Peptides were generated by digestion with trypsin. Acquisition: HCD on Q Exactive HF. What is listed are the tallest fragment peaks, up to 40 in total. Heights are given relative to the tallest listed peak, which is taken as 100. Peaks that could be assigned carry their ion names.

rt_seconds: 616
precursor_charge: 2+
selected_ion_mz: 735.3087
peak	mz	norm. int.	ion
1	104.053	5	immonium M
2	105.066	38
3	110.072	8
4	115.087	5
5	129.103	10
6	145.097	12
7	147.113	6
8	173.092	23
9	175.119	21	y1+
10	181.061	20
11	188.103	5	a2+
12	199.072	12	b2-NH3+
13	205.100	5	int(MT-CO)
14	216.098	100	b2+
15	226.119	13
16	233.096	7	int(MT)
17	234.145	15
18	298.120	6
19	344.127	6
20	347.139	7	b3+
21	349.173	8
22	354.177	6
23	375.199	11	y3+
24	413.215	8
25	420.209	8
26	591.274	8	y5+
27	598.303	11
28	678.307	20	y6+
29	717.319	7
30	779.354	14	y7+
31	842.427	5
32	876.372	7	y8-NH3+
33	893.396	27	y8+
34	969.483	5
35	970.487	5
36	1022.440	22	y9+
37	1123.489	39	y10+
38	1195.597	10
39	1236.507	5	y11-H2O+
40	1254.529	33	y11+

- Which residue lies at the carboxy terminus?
  Arginine, R.

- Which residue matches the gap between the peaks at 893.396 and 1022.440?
  The spacing comes out at 129.044. That corresponds to glutamate (E), residue mass 129.043.

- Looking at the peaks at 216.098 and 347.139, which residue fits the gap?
  For a gap of 131.041, the match is methionine (M), with residue mass 131.040.

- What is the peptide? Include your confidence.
  1. SQMTENTSSEAER | near certain

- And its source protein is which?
  inositol-1,4-bisphosphate 1-phosphatase (INPP1, A0ABI7ZF94), residues 277 to 289.

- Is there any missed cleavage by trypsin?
  Missed cleavages: none.

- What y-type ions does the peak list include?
  y1, y3, y5, y6, y7, y8, y9, y10 and y11.

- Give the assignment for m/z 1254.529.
  m/z 1254.529 is labelled y11+, which refers to the last 11 residues (MTENTSSEAER), charge 1+.